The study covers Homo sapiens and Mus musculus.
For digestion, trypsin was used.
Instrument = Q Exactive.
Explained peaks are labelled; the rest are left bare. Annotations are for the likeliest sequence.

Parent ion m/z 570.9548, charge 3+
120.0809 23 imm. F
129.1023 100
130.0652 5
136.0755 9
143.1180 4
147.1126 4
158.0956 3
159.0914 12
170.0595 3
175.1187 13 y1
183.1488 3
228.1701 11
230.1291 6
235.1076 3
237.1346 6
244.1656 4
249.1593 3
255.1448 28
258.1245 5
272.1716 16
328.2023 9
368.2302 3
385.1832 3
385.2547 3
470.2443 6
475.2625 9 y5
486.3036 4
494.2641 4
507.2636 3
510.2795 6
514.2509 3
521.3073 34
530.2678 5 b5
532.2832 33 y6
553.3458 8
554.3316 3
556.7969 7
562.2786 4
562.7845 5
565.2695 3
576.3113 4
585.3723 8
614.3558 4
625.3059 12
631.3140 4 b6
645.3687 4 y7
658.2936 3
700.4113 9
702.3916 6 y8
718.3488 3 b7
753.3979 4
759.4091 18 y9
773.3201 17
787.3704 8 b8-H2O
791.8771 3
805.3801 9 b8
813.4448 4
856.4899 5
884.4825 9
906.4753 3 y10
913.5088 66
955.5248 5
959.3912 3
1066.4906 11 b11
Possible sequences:
1. RQSSATSSFGGLGGGSVR (prob. 0.99)
Elemental formula: C69H115N25O26
Calculated mass: 1709.8445 Da
Intensity explained: 23%
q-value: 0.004
Protein match: Keratin, type I cytoskeletal 19 (KRT19, P08727)
Species: Homo sapiens
Order not fixed by the main ion series: R1-A5, G14-V17